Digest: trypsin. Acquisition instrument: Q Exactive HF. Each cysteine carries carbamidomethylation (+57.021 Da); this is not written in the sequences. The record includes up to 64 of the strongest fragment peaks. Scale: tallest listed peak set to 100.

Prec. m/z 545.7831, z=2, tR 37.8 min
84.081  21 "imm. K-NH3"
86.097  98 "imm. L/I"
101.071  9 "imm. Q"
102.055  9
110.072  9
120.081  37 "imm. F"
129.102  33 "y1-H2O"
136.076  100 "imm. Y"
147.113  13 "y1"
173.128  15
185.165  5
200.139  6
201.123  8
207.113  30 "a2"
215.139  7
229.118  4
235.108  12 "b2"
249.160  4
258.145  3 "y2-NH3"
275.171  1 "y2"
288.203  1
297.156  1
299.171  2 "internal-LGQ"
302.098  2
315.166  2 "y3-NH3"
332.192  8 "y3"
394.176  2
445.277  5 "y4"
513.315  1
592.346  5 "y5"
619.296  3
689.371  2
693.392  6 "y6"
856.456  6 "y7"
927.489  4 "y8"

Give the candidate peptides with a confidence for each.
1. YAYTFLGQK (near certain)

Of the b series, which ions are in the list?
b2.